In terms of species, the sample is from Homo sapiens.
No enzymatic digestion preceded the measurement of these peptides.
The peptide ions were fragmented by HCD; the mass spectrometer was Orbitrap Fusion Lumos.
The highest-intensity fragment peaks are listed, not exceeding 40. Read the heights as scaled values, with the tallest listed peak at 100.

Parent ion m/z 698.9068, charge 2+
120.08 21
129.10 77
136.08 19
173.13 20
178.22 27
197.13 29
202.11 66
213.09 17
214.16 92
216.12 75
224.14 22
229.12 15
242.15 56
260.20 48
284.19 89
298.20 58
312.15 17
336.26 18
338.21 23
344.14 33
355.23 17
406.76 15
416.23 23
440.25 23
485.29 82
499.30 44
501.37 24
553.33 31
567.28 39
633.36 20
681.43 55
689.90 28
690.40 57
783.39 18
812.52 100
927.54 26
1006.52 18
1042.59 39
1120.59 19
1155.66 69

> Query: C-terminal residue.
L/I = leucine or isoleucine.

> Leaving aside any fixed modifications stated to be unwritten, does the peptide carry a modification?
No, there is none to report.

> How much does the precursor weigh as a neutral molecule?
(m/z − 1.00728) × 2 = 1395.799 Da.

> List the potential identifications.
QLLDDPDVKIKL
Probability: 0.99

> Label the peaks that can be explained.
260.20 (y2); 501.37 (y4); 812.52 (y7); 406.76 (y7 2+); 927.54 (y8); 1042.59 (y9); 1155.66 (y10); 242.15 (b2); 355.23 (b3); 633.36 (b11 2+); 224.14 (b2-H2O); 338.21 (b3-NH3); 567.28 (b5-H2O); 1006.52 (b9-H2O); 1120.59 (b10-NH3); 214.16 (a2); 689.90 (parent-H2O 2+); 690.40 (parent-NH3 2+); 213.09 (DP internal); 229.12 (LD internal); 312.15 (PDV internal); 344.14 (LDD internal); 440.25 (PDVK internal); 553.33 (PDVKI internal); 681.43 (PDVKIK internal)

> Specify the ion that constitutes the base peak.
Peak m/z 812.52 -> y7: the last 7 residues (PDVKIKL), charge 1+.